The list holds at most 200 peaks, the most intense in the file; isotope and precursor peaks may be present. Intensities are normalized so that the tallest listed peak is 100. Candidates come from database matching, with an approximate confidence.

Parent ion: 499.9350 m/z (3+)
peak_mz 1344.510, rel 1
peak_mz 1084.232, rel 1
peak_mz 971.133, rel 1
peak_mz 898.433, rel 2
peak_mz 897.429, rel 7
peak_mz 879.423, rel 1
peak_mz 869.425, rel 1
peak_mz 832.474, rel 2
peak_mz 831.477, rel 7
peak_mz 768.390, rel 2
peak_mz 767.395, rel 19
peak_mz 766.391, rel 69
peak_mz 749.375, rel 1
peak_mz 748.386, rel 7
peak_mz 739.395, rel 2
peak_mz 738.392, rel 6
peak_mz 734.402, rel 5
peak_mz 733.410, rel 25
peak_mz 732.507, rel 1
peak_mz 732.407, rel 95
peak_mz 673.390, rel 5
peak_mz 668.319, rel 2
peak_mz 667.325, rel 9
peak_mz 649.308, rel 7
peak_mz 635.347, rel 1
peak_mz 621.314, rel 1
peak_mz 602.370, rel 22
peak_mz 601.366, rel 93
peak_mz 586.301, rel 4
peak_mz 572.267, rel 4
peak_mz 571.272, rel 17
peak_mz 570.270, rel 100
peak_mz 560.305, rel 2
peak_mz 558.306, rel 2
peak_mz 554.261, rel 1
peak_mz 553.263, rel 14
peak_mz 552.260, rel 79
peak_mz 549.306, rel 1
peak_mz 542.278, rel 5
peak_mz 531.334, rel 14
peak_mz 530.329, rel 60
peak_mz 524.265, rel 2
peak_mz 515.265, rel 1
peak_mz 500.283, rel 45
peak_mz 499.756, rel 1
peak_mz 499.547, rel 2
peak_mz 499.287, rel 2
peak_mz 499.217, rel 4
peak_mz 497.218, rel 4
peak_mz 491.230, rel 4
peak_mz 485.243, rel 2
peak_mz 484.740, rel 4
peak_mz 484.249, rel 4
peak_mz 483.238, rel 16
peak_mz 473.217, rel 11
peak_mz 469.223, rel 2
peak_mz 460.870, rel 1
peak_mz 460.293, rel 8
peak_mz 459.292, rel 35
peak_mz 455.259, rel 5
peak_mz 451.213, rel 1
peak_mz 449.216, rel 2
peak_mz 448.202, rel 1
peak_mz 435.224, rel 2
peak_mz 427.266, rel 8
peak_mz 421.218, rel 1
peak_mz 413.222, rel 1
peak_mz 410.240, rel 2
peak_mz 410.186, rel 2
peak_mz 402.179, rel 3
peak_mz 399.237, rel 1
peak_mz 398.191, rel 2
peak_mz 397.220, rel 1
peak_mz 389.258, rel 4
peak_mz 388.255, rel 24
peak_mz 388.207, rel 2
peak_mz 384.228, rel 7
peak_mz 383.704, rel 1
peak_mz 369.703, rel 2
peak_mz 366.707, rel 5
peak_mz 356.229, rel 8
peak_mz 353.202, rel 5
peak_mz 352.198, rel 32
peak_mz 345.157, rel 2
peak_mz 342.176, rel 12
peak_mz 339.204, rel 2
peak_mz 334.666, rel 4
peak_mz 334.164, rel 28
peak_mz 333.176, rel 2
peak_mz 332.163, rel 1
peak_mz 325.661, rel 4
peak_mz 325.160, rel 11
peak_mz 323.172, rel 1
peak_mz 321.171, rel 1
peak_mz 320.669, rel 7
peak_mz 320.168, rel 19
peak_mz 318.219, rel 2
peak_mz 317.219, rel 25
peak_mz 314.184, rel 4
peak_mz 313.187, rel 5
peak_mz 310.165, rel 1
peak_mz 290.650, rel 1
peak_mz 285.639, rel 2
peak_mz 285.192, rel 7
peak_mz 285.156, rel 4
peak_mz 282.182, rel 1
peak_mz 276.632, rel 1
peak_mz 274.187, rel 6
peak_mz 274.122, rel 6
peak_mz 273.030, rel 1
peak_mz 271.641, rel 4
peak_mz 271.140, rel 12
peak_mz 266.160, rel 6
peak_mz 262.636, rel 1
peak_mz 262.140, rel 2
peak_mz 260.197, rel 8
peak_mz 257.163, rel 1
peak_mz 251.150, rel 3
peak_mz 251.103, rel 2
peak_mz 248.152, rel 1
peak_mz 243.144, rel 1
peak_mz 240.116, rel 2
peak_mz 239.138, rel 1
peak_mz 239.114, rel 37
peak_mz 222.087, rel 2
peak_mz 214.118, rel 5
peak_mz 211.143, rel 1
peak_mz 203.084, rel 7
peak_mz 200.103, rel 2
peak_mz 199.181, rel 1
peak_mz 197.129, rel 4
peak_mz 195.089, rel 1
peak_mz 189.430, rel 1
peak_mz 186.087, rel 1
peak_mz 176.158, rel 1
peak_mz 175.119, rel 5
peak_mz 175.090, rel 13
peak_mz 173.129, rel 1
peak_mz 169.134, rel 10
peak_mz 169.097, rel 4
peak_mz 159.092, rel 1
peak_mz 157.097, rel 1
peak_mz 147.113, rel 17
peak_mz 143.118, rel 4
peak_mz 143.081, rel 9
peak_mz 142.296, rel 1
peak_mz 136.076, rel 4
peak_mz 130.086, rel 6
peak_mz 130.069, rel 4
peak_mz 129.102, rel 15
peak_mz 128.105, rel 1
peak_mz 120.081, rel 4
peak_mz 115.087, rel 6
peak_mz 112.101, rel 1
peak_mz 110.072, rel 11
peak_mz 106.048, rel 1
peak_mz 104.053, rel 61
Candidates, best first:
  THLMSPVMAAAAGIK [0.99]
Mods: none | Molecular formula: C65H112N18O18S2 | Calculated mass: 1496.7843 Da | Precursor error: -0.8 ppm | Matched intensity: 79% | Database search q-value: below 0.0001 | Source protein: 3-isopropylmalate dehydratase large subunit (leuC, A1B513) | Species: Paracoccus denitrificans
Interpreted peaks: 147.113 y1, 260.197 y2, 317.219 y3, 388.255 y4, 459.292 y5, 530.329 y6, 601.366 y7, 732.407 y8, 366.707 y8++, 831.477 y9, 239.114 b2, 352.198 b3, 483.238 b4, 570.270 b5, 285.639 b5++, 667.325 b6, 334.164 b6++, 766.391 b7, 897.429 b8, 449.216 b8++, 484.740 b9++, 129.102 y1-H2O, 130.086 y1-NH3, 552.260 b5-H2O, 276.632 b5-H2O++, 649.308 b6-H2O, 325.160 b6-H2O++, 748.386 b7-H2O, 879.423 b8-H2O, 542.278 a5, 738.392 a7, 115.087 int(AA-CO), 143.081 int(AA), 169.134 int(PV-CO), 175.090 int(MA-CO), 197.129 int(PV), 200.103 int(AAG), 203.084 int(MA), 214.118 int(AAA), 251.150 int(HL), 271.140 int(AAAG), 274.122 int(MAA), 285.156 int(AAAA), 313.187 int(AAGI), 332.163 int(LMS), 345.157 int(MAAA), 469.223 int(HLMS), 104.053 imm M, 110.072 imm H, 240.116 b2 M+1, 318.219 y3 M+1, 325.661 b6-H2O++ M+1, 334.666 b6++ M+1, 353.202 b3 M+1, 389.258 y4 M+1, 460.293 y5 M+1, 485.243 b9++ M+1, 531.334 y6 M+1, 553.263 b5-H2O M+1, 554.261 b5-H2O M+2, 571.272 b5 M+1, 602.370 y7 M+1, 733.410 y8 M+1, 739.395 a7 M+1, 767.395 b7 M+1, 832.474 y9 M+1, 898.433 b8 M+1

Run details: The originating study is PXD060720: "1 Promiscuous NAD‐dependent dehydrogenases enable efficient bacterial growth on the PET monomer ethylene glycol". Sample: Paracoccus denitrificans SD1. Conditions of this sample: material: cells. Protease used: trypsin. Instrument: Orbitrap Exploris 480 (fragmentation by HCD).